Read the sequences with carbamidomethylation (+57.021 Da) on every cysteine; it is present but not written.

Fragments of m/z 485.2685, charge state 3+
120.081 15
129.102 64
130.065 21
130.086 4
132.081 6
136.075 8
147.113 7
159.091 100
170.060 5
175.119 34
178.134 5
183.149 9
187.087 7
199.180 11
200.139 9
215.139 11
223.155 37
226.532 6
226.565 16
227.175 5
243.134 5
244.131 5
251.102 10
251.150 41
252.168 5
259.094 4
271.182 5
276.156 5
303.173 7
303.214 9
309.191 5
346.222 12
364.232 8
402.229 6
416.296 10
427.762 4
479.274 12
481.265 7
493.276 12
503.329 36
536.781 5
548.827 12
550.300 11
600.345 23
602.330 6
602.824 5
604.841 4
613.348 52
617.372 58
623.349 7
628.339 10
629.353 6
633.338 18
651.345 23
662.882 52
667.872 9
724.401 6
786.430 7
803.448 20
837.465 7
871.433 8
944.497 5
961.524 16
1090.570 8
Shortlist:
* HLLEGTWNSLKR (confidence 99%)
Mods: none
Chemical formula: C65H104N20O18
Calculated mass: 1452.7837 Da
Error: -0.1 ppm
Bond coverage: 10 of 11
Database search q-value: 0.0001
From protein: Oxidoreductase, aryl-alcohol dehydrogenase like protein (Ferpe_1012, H9UC78)
Position in protein: 97-108
Observed mass: 1452.784 Da
What each peak is: 175.119: y1; 303.214: y2; 416.296: y3; 503.329: y4; 252.168: y4^2; 617.372: y5; 309.191: y5^2; 803.448: y6; 402.229: y6^2; 961.524: y8; 481.265: y8^2; 1090.570: y9; 602.330: y10^2; 251.150: b2; 364.232: b3; 493.276: b4; 550.300: b5; 651.345: b6; 200.139: y3-NH3^2; 600.345: y5-NH3; 786.430: y6-NH3; 944.497: y8-NH3; 536.781: y9-H2O^2; 346.222: b3-H2O; 633.338: b6-H2O; 223.155: a2; 623.349: a6; 199.180: internal LL-CO; 215.139: internal LE-CO; 227.175: internal LL; 243.134: internal LE; 159.091: immonium W

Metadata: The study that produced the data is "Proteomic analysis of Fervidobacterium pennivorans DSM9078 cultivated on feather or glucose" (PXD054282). The biological material was derived from Fervidobacterium pennivorans DSM 9078. Sample details: strain: DSM 9078; genome: CP003260. Digestion was done with trypsin. The instrument in this experiment was Orbitrap Exploris 480.